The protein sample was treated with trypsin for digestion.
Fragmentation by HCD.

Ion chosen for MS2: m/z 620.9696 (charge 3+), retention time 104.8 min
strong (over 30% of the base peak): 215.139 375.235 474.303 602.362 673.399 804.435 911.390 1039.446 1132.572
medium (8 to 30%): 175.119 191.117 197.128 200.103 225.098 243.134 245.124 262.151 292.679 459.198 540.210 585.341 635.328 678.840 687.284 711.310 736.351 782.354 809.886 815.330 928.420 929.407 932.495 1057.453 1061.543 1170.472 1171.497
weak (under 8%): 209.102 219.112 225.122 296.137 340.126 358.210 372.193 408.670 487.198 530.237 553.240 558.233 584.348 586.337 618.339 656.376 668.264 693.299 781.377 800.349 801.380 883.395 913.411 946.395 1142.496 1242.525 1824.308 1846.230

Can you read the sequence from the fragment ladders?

Precursor record: m/z 620.9696 | charge 3+ | neutral mass 1859.887 Da.

y ladder from the C-terminus, baseline water + proton = 19.018:
y1 175.119: +156.101 = R
y2 262.151: +87.032 = S
y3 375.235: +113.084 = L/I
y4 474.303: +99.068 = V
y5 602.362: +128.059 = Q
y6 673.399: +71.037 = A
y7 804.435: +131.036 = M
y8 932.495: +128.060 = Q
y9 1061.543: +129.048 = E
y10 1132.572: +71.029 = A
From the end of the y ladder to the whole peptide (MH+): 728.32 = a gap of unknown composition

b series, read from the N-terminus, beginning at a proton (1.007):
b2 243.134: +242.127 = a mass that would fit E + L/I, or K + N
b? 800.349: +557.215 = a gap of unknown composition
b? 929.407: +129.058 = E
b? 1057.453: +128.046 = Q

Given the precursor mass, the b ion at 243.134 and the y ion at 1132.572 break bonds that are 486.20 apart: a gap of unknown composition

Putting the steps together: <242.127><486.20>AEQMAQVLSR. This is not a full sequence. L stands for leucine or isoleucine, which have the same mass.

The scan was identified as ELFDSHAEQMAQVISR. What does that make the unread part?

EL accounts for the 242.127 gap (calc. 242.127).
FDSH accounts for the 486.20 gap (calc. 486.186).
Total: 1859.884 Da calculated, 1859.887 Da from the precursor.

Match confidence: very high, 99%
Assignments:
175.119 y1
200.103 int AQ
209.102 int HA
215.139 a2
225.098 int SH
225.122 b2-H2O
243.134 b2
245.124 y2-NH3
262.151 y2
292.679 y5-H2O 2+
296.137 int SHA
340.126 int DSH
358.210 y3-NH3
372.193 b3-H2O
375.235 y3
474.303 y4
584.348 y5-H2O
585.341 y5-NH3
602.362 y5
635.328 y11 2+
656.376 y6-NH3
673.399 y6
678.840 y12 2+
711.310 b6-H2O
736.351 y13 2+
782.354 b7-H2O
800.349 b7
801.380 y14-NH3 2+
804.435 y7
809.886 y14 2+
911.390 b8-H2O
929.407 b8
932.495 y8
1039.446 b9-H2O
1057.453 b9
1061.543 y9
1132.572 y10
1242.525 b11-NH3